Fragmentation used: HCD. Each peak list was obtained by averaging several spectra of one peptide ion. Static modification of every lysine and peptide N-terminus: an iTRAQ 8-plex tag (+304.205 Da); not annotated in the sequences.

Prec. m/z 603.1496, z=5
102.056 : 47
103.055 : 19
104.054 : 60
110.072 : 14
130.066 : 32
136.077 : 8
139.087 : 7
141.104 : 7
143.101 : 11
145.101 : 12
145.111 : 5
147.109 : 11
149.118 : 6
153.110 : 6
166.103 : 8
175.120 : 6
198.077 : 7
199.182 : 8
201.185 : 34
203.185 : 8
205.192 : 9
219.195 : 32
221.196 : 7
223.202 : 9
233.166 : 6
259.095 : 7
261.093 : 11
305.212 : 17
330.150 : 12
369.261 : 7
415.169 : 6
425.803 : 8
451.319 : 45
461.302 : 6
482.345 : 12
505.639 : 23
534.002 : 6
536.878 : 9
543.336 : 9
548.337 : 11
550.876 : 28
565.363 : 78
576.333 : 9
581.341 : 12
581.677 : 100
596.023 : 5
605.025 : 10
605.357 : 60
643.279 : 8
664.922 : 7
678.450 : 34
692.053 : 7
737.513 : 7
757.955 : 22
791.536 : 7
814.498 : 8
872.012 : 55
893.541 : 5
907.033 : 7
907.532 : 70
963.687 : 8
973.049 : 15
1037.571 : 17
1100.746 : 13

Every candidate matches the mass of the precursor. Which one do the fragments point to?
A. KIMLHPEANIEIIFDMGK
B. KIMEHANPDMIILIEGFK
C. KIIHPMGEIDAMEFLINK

Final answer: C, KIIHPMGEIDAMEFLINK. Per candidate, the matched b and y ions number 6 for A, 4 for B and 23 for C.

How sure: firm
Peak labels: 102.056 is immonium E | 104.054 is immonium M | 110.072 is immonium H | 261.093 is int ME | 305.212 is tag ion | 369.261 is b1++ | 415.169 is int PMGE | 425.803 is b2++ | 451.319 is y1+ | 482.345 is b3++ | 505.639 is b8+++ | 543.336 is b9+++ | 548.337 is y2-NH3+ | 550.876 is b4++ | 565.363 is y2+ | 581.677 is b10+++ | 605.357 is b11+++ | 643.279 is int PMGEID | 664.922 is b6++ | 678.450 is y3+ | 692.053 is b13+++ | 737.513 is b1+ | 757.955 is b8++ | 791.536 is y4+ | 814.498 is b9++ | 872.012 is b10++ | 907.532 is b11++ | 963.687 is b3+ | 973.049 is b12++ | 1037.571 is b13++ | 1100.746 is b4+